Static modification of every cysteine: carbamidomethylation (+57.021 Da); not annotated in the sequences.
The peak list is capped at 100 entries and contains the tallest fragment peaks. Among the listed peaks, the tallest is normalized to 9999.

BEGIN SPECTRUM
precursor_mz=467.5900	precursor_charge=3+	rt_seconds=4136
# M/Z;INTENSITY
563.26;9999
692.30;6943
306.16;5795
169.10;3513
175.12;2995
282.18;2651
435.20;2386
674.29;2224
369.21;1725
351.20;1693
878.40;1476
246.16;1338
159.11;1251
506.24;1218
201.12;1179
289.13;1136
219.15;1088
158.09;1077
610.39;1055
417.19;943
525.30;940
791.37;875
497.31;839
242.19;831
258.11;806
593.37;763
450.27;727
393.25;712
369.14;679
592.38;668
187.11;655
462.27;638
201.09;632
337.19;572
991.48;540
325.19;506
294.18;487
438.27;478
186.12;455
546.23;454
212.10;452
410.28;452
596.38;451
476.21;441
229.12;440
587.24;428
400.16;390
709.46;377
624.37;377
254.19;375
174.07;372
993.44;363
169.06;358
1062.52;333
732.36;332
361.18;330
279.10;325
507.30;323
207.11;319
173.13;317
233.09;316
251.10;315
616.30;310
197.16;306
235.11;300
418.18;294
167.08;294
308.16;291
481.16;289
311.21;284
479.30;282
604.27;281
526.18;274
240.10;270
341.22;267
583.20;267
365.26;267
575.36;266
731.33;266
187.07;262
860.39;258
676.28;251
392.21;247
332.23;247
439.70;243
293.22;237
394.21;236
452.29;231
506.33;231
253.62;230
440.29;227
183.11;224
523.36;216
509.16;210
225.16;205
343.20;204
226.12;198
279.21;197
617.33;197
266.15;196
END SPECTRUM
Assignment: LKPALSVEGAEMR, probability 99%
Modified residues: none | Elemental formula: C60H105N17O19S | Organism: Ruegeria pomeroyi | Observed mass: 1399.748 Da | Order not fixed by the main ion series: L1-K2
Matched peaks: 563.26: y5, 692.30: y6, 306.16: y2, 169.10: int. PA, 175.12: y1, 282.18: int. PAL, 435.20: y3, 674.29: y6-H2O, 369.21: int. PALS, 878.40: y8, 159.11: int. SV-CO, 506.24: y4, 201.12: int. LS, 289.13: y2-NH3, 158.09: y1-NH3, 610.39: b6, 417.19: y3-H2O, 791.37: y7, 242.19: b2, 258.11: int. EGA, 593.37: b6-NH3, 393.25: b4-NH3, 592.38: b6-H2O, 187.11: int. SV, 201.09: int. AE, 991.48: y9, 546.23: y5-NH3, 410.28: b4, 229.12: int. VE, 709.46: b7, 169.06: int. EG-H2O, 1062.52: y10, 173.13: int. LS-CO, 240.10: int. EGA-H2O, 187.07: int. EG, 860.39: y8-H2O, 439.70: y8²⁺, 506.33: b5-NH3, 253.62: y4²⁺, 183.11: int. LS-H2O, 523.36: b5, 225.16: b2-NH3

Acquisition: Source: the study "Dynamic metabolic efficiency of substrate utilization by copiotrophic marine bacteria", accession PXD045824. Organisms in this study: Alteromonas macleodii and Ruegeria pomeroyi DSS-3. Conditions of this sample: strain: DSS-3; material: cells; medium: acetate. The peptides result from digestion with trypsin. Measured on Orbitrap Fusion.